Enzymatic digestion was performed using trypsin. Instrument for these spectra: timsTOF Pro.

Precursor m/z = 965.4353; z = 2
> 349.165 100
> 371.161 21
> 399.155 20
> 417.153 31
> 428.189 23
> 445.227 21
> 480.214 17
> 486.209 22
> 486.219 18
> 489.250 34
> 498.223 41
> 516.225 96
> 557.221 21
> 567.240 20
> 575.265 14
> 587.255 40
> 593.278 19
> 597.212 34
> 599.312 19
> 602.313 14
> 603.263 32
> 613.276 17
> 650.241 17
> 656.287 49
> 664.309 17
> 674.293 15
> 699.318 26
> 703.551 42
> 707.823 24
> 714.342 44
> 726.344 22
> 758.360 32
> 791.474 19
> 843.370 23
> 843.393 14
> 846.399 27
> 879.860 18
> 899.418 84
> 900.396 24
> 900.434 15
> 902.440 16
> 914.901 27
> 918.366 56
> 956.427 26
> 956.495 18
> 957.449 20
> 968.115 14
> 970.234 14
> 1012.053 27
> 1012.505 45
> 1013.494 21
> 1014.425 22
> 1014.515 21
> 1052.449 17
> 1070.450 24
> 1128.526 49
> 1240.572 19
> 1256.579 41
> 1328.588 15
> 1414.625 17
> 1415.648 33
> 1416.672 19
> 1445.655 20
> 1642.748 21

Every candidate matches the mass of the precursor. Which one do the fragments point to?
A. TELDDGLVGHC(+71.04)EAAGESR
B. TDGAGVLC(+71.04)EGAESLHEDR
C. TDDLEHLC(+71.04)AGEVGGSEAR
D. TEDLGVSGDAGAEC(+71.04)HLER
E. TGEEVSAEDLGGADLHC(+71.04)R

E = TGEEVSAEDLGGADLHC(+71.04)R. Count the b and y ions that match: 3 for A, 2 for B, 1 for C, 4 for D and 17 for E.

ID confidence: 99%
Peak annotations:
349.165,y2 +C(+71.04)R
486.219,y3 +H
599.312,y4 +L
714.342,y5 +D
899.418,y8 +GGA
1012.505,y9 +L
1256.579,y11 +ED
664.309,y12(2+) +A
1414.625,y13 +S
707.823,y13(2+)
1642.748,y15 +EV
914.901,y17(2+) +GE
417.153,b4
516.225,b5 +V
603.263,b6 +S
674.293,b7 +A
918.366,b9 +ED
699.318,y13-NH3(2+)
399.155,b4-H2O
498.223,b5-H2O
656.287,b7-H2O
1070.450,b11-H2O
575.265,a6
956.427,precursor-H2O(2+)